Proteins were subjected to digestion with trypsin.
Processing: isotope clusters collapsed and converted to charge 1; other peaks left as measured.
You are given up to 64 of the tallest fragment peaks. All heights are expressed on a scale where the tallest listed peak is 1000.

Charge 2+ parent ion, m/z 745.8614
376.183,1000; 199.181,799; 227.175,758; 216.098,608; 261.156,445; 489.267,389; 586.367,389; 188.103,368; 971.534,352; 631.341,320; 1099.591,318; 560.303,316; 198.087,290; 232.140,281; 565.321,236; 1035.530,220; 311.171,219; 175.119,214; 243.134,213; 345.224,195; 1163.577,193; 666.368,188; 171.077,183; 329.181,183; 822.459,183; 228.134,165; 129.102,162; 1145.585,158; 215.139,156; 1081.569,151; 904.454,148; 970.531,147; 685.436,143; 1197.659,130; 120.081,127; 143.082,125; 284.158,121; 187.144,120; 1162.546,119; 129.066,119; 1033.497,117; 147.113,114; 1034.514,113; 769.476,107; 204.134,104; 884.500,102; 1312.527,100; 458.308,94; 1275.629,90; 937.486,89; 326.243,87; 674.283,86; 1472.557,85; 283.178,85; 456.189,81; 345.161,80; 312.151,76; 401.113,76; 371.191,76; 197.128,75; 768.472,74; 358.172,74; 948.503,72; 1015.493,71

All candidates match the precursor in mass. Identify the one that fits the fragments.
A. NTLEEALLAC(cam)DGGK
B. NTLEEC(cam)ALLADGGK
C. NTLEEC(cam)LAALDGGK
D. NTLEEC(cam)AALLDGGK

Candidate C: NTLEEC(cam)LAALDGGK. Matched b and y ions by option: 10 for A, 11 for B, 13 for C and 11 for D.

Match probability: 99%
Peak assignments: 129.102 (y1-H2O), 147.113 (y1), 188.103 (a2), 198.087 (b2-H2O), 204.134 (y2), 216.098 (b2), 261.156 (y3), 311.171 (b3-H2O), 329.181 (b3), 345.161 (C(cam)LA internal), 358.172 (y4-H2O), 371.191 (AALD internal), 376.183 (y4), 489.267 (y5), 560.303 (y6), 631.341 (y7), 904.454 (y9), 1015.493 (y10-H2O), 1033.497 (y10), 1162.546 (y11), 1275.629 (y12)